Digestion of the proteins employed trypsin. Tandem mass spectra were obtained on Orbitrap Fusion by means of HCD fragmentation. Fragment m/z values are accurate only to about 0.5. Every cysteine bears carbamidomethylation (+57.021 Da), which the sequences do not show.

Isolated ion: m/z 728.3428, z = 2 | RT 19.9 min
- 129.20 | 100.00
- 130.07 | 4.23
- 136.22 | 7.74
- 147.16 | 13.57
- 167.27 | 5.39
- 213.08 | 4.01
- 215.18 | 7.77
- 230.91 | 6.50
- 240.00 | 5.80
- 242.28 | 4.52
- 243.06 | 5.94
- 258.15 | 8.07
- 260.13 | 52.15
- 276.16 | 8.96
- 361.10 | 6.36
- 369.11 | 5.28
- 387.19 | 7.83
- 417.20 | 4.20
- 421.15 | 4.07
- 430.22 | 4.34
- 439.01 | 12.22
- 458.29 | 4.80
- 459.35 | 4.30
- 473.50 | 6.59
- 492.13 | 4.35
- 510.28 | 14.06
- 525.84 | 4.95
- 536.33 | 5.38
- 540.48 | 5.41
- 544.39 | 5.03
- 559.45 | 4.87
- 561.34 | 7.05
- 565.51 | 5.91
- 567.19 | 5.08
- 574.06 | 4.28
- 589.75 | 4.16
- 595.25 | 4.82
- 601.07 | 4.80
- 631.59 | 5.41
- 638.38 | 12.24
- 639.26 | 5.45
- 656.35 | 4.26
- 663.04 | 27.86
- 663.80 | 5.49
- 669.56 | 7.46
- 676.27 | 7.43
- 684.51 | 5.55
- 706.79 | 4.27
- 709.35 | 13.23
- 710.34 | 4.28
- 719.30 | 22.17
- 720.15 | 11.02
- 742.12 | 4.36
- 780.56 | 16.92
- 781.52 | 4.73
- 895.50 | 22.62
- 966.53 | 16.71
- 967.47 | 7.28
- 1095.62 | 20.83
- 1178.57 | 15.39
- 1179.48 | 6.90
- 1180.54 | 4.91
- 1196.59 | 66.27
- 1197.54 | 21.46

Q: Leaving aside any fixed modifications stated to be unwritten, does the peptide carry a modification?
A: No, nothing to report.

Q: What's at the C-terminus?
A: Lysine, K.

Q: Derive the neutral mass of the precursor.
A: Taking the proton mass 1.00728 off the m/z and then multiplying by 2 gives 1454.671 Da.

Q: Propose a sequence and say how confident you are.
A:
1. MKTEADAAGAAYEK (prob. 99%)

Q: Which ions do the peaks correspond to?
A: 129.20 is y1-H2O; 1196.59 is y12; 260.13 is b2; 663.04 is y13²⁺; 895.50 is y9; 719.30 is parent-H2O²⁺; 1197.54 is y12 13C; 1095.62 is y11; 780.56 is y8; 966.53 is y10; 1178.57 is y12-H2O; 510.28 is y4; 147.16 is y1; 709.35 is y7; 638.38 is y6; 276.16 is y2; 258.15 is y2-H2O; 136.22 is imm(Y); 676.27 is b6; 967.47 is y10 13C; 561.34 is b5; 361.10 is b3; 243.06 is b2-NH3; 639.26 is y6 13C; 544.39 is b5-NH3; 1180.54 is b12; 781.52 is y8 13C; 242.28 is b2-H2O; 710.34 is y7 13C

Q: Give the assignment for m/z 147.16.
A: The ion y1 accounts for m/z 147.16: the last residue (K), charge 1+.

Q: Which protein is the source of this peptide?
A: ATP synthase subunit b 2 (atpF2, A9VYW8), residues 95 to 108.

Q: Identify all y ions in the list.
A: y1, y2, y4, y6, y7, y8, y9, y10, y11, y12 and y13.